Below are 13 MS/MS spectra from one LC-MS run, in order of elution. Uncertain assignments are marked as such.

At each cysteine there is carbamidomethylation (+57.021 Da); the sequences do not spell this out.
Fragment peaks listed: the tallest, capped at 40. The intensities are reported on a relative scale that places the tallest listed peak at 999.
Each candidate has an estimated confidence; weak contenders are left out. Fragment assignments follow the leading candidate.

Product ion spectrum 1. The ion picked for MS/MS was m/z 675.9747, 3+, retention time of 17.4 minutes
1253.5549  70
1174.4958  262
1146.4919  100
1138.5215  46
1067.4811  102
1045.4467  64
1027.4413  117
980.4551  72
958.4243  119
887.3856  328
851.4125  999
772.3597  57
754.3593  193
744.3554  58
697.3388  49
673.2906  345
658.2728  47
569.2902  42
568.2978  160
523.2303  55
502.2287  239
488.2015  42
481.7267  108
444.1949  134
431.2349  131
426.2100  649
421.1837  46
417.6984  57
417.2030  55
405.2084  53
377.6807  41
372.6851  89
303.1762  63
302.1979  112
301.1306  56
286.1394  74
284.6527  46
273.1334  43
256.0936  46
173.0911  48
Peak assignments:
  303.1762 y3+
  431.2349 y4+
  568.2978 y5+
  284.6527 y5++
  697.3388 y6+
  754.3593 y7+
  377.6807 y7++
  851.4125 y8+
  426.2100 y8++
  980.4551 y9+
  1067.4811 y10+
  1138.5215 y11+
  1253.5549 y12+
  502.2287 b4+
  673.2906 b6+
  772.3597 b7+
  887.3856 b8+
  444.1949 b8++
  958.4243 b9+
  1045.4467 b10+
  523.2303 b10++
  1174.4958 b11+
  417.2030 y8-H2O++
  417.6984 y8-NH3++
  481.7267 y9-H2O++
  1027.4413 b10-H2O+
  286.1394 internal VDA
  421.1837 internal PGEH
Likeliest peptide: TREN(+0.98)GNVDASEPGEHQGAR via the M+1 peak [fairly high, 85%]

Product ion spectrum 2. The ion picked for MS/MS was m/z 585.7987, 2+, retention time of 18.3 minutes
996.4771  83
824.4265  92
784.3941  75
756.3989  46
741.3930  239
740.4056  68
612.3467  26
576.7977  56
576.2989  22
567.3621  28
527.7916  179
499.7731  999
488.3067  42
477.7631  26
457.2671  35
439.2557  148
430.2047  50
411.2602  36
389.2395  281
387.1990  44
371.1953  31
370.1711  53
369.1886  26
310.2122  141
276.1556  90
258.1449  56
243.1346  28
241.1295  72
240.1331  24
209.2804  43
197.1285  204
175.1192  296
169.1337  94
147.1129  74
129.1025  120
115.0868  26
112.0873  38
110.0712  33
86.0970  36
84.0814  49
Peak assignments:
  175.1192 y1+
  387.1990 y3+
  741.3930 y7+
  371.1953 y7++
  477.7631 y9++
  430.2047 b4+
  784.3941 b8+
  996.4771 b10+
  369.1886 y3-H2O+
  370.1711 y3-NH3+
  756.3989 a8+
  576.7977 prec-H2O++
  240.1331 internal SGI-H2O
  258.1449 internal SGI
  86.0970 immonium L/I
  112.0873 immonium R-NH3
Likeliest peptide: DTGRPSGIPDR [low, 40%]

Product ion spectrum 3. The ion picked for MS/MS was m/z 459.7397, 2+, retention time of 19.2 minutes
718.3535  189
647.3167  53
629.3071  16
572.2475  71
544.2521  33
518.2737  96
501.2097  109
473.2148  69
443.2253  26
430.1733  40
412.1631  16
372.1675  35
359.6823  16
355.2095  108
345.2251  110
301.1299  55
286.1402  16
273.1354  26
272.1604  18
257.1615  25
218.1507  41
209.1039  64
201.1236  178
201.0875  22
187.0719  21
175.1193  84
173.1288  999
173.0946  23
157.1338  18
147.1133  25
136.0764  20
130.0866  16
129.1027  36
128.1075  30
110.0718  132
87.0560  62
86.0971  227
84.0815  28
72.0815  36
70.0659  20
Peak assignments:
  147.1133 y1+
  218.1507 y2+
  355.2095 y3+
  518.2737 y4+
  647.3167 y5+
  718.3535 y6+
  359.6823 y6++
  201.1236 b2+
  272.1604 b3+
  129.1027 y1-H2O+
  130.0866 y1-NH3+
  629.3071 y5-H2O+
  173.1288 a2+
  173.0946 internal AE-CO
  201.0875 internal AE
  209.1039 internal HA
  273.1354 internal YH-CO
  301.1299 internal YH
  372.1675 internal YHA
  412.1631 internal EYH-H2O
  430.1733 internal EYH
  501.2097 internal AEYH
  84.0815 immonium K-NH3
  86.0971 immonium L/I
  110.0718 immonium H
  136.0764 immonium Y
Likeliest peptide: SLAEYHAK [high, 99%]

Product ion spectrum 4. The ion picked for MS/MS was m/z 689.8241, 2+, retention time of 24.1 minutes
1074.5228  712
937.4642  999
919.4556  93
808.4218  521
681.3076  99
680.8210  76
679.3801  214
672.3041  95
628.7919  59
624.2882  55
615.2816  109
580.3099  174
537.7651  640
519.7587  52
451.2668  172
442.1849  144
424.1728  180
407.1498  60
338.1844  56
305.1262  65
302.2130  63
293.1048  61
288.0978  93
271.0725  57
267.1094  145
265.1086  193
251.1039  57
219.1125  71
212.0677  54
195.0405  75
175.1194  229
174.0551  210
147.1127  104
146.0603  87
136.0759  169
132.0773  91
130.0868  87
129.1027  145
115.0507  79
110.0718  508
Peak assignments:
  175.1194 y1+
  338.1844 y2+
  451.2668 y3+
  580.3099 y4+
  679.3801 y5+
  808.4218 y6+
  937.4642 y7+
  1074.5228 y8+
  537.7651 y8++
  305.1262 b2+
  442.1849 b3+
  919.4556 y7-H2O+
  624.2882 y9-NH3++
  288.0978 b2-NH3+
  424.1728 b3-H2O+
  680.8210 prec-H2O++
  681.3076 prec-NH3++
  267.1094 internal HE
  110.0718 immonium H
  136.0759 immonium Y
Likeliest peptide: NW(+3.99)HEEVELYR [fairly high, 90%]

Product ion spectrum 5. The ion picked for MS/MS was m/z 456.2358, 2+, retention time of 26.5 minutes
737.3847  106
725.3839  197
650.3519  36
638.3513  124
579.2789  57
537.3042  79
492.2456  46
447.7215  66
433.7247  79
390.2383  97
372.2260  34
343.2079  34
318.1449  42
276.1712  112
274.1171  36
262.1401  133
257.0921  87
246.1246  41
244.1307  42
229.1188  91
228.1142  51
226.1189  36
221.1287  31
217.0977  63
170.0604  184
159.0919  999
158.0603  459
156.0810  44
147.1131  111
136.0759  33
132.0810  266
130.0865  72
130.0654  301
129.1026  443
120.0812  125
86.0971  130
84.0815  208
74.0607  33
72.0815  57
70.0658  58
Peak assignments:
  147.1131 y1+
  262.1401 y2+
  390.2383 y3+
  537.3042 y4+
  638.3513 y5+
  725.3839 y6+
  274.1171 b2+
  129.1026 y1-H2O+
  130.0865 y1-NH3+
  244.1307 y2-H2O+
  372.2260 y3-H2O+
  246.1246 a2+
  447.7215 prec-NH3++
  276.1712 internal FK
  492.2456 internal TFKD
  74.0607 immonium T
  84.0815 immonium K-NH3
  120.0812 immonium F
  159.0919 immonium W
Likeliest peptide: WSTFKDK [high, 99%]

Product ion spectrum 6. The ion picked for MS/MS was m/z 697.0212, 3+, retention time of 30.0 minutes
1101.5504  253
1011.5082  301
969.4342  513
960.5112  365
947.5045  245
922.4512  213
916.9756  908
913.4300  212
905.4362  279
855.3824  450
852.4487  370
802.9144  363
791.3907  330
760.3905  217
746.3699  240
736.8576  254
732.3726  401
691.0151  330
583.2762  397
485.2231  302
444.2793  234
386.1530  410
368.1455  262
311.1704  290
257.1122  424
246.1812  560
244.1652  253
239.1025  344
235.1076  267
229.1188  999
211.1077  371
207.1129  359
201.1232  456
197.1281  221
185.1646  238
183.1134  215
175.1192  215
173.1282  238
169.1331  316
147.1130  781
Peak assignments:
  147.1130 y1+
  246.1812 y2+
  732.3726 y6+
  947.5045 y8+
  746.3699 y12++
  802.9144 y13++
  852.4487 y14++
  916.9756 y15++
  257.1122 b2+
  386.1530 b3+
  485.2231 b4+
  1011.5082 b8+
  736.8576 b12++
  922.4512 b15++
  239.1025 b2-H2O+
  368.1455 b3-H2O+
  913.4300 b15-H2O++
  229.1188 a2+
  691.0151 prec-H2O+++
Likeliest peptide: (+26.02)-ETEVLRQEMSKDLEEVK [fairly high, 90%]

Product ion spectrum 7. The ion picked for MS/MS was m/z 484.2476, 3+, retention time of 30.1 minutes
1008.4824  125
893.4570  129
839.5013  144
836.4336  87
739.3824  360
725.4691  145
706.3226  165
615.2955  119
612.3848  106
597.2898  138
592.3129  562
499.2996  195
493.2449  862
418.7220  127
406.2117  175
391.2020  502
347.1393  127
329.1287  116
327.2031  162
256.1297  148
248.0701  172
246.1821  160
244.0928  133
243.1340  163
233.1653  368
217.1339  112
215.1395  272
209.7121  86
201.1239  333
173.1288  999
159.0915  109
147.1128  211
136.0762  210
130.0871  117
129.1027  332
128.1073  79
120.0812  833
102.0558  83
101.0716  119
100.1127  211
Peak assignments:
  147.1128 y1+
  246.1821 y2+
  406.2117 y3+
  493.2449 y4+
  592.3129 y5+
  739.3824 y6+
  836.4336 y7+
  418.7220 y7++
  893.4570 y8+
  1008.4824 y9+
  201.1239 b2+
  615.2955 b6+
  129.1027 y1-H2O+
  130.0871 y1-NH3+
  597.2898 b6-H2O+
  173.1288 a2+
  215.1395 internal LE-CO
  243.1340 internal LE
  248.0701 internal SC
  329.1287 internal VSC-H2O
  347.1393 internal VSC
  102.0558 immonium E
  120.0812 immonium F
Likeliest peptide: TVLEN(+0.98)GPFVSCVK [high, 98%]

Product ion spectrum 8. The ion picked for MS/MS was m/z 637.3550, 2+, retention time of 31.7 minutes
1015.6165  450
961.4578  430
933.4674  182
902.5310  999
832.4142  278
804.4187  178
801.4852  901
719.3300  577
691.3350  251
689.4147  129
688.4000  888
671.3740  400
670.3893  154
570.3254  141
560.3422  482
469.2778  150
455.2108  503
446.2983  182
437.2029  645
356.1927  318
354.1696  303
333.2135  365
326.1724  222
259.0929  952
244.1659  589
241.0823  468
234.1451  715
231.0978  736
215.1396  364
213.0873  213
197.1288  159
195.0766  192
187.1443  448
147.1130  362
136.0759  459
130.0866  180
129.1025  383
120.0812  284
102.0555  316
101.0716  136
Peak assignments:
  147.1130 y1+
  234.1451 y2+
  333.2135 y3+
  446.2983 y4+
  560.3422 y5+
  688.4000 y6+
  801.4852 y7+
  902.5310 y8+
  1015.6165 y9+
  259.0929 b2+
  129.1025 y1-H2O+
  130.0866 y1-NH3+
  670.3893 y6-H2O+
  671.3740 y6-NH3+
  241.0823 b2-H2O+
  354.1696 b3-H2O+
  455.2108 b4-H2O+
  102.0555 a1+
  231.0978 a2+
  187.1443 internal LT-CO
  197.1288 internal LT-H2O
  215.1396 internal LT
  356.1927 internal LQN
  469.2778 internal LQNL
  101.0716 immonium Q
Likeliest peptide: EELTLQNLVSK [high, 99%]

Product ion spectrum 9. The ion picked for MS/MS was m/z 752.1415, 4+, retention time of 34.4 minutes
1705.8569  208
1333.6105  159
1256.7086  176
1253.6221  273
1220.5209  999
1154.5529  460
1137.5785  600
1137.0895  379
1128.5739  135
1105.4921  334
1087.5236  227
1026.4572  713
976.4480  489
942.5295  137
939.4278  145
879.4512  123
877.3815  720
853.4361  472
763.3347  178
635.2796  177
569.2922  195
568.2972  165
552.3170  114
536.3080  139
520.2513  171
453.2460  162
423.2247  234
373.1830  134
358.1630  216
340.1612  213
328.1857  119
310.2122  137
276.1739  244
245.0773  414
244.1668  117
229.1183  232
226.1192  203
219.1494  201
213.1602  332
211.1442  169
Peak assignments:
  423.2247 y3+
  536.3080 y4+
  939.4278 y7+
  1026.4572 y8+
  1154.5529 y9+
  1253.6221 y10+
  1705.8569 y14+
  853.4361 y14++
  569.2922 y14+++
  1137.0895 y19++
  213.1602 b2+
  328.1857 b3+
  942.5295 b8+
  1128.5739 y19-NH3++
  310.2122 internal PLV
  340.1612 internal PQN
  358.1630 internal LDE
  453.2460 internal PQNL
  552.3170 internal PQNLV
  568.2972 internal PLVEE
Likeliest peptide: VLDEFKPLVEEPQNLVKSNCELFEK via the M+1 peak [fairly high, 90%]

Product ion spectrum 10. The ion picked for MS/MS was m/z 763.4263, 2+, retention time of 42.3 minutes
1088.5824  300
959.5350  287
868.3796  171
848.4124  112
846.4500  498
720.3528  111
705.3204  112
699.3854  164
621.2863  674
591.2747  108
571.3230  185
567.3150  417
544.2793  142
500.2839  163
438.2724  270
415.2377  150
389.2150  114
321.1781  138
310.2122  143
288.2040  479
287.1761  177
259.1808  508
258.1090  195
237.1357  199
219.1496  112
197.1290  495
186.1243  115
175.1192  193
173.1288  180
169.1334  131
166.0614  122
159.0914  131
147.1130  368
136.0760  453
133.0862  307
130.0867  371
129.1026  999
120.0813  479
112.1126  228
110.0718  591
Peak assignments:
  175.1192 y1+
  288.2040 y2+
  500.2839 y4+
  571.3230 y5+
  699.3854 y6+
  846.4500 y7+
  959.5350 y8+
  1088.5824 y9+
  197.1290 b2+
  310.2122 b3+
  438.2724 b4+
  567.3150 b5+
  112.1126 a1+
  169.1334 a2+
  120.0813 immonium F
Likeliest peptide: (+26.02)-LGLQELFQAPDLR [fairly high, 90%]

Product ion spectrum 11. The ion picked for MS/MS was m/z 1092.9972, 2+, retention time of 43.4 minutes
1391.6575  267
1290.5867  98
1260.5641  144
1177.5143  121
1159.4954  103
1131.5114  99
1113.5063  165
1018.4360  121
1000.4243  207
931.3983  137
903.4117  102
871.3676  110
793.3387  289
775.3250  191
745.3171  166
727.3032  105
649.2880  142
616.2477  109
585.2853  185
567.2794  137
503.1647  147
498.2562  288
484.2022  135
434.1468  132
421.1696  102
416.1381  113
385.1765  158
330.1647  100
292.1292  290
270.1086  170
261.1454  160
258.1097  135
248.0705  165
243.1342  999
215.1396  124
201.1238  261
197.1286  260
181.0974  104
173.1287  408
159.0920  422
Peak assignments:
  261.1454 y2+
  1391.6575 y12+
  649.2880 b5+
  793.3387 b7+
  1177.5143 b11+
  1290.5867 b12+
  243.1342 y2-H2O+
  775.3250 b7-H2O+
  1159.4954 b11-H2O+
  201.1238 a2+
  330.1647 internal EIS
  385.1765 internal PGTE
  498.2562 internal PGTEI
  159.0920 immonium W
Likeliest peptide: LDYQEGSPGTEISCWSIEL via the M+1 peak [fairly high, 90%]

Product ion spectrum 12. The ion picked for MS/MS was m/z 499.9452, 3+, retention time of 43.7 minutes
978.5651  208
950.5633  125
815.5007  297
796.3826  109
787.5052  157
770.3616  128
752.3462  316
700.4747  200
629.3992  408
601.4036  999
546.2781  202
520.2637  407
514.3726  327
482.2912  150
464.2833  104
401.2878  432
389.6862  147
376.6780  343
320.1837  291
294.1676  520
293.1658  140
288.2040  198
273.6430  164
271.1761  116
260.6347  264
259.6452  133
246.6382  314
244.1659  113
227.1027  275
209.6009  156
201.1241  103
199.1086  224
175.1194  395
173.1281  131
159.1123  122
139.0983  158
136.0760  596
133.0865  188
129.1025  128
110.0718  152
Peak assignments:
  175.1194 y1+
  288.2040 y2+
  401.2878 y3+
  514.3726 y4+
  629.3992 y5+
  815.5007 y7+
  978.5651 y8+
  294.1676 b2+
  520.2637 b4+
  260.6347 b4++
  770.3616 b6+
  271.1761 y2-NH3+
  752.3462 b6-H2O+
  376.6780 b6-H2O++
  199.1086 internal PE-CO
  227.1027 internal PE
  110.0718 immonium H
  136.0760 immonium Y
Likeliest peptide: RHPEYSVS(+27.99)LLLR [medium, 70%]; or RHPEYS(+27.99)VSLLLR [very low, 15%]
The peaks do not settle the modification site.

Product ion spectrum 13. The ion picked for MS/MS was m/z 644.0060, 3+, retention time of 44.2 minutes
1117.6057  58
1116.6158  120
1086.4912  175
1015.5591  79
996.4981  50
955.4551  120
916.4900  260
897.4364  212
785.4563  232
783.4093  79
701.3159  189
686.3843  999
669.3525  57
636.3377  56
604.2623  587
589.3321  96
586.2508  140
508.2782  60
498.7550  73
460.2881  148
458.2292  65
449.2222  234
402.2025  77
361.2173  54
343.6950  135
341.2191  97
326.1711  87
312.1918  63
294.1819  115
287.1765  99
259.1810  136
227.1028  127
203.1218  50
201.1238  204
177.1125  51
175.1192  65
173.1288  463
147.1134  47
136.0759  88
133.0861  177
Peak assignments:
  175.1192 y1+
  361.2173 y3+
  460.2881 y4+
  589.3321 y5+
  686.3843 y6+
  343.6950 y6++
  785.4563 y7+
  916.4900 y8+
  1015.5591 y9+
  508.2782 y9++
  1116.6158 y10+
  287.1765 b2+
  402.2025 b3+
  604.2623 b5+
  701.3159 b6+
  669.3525 y6-NH3+
  586.2508 b5-H2O+
  897.4364 b8-H2O+
  996.4981 b9-H2O+
  259.1810 a2+
  173.1288 internal TV-CO
  201.1238 internal TV
  227.1028 internal PE
  294.1819 internal PIT-H2O
  312.1918 internal PIT
  326.1711 internal DPI
Likeliest peptide: (+26.02)-LFDSDPITVMVPEVVSR [fairly high, 90%]

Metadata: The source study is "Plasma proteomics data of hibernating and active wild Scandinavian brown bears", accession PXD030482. This sample is of Ursus arctos arctos origin. The protease here was trypsin. Instrument and fragmentation method: Q Exactive HF, HCD.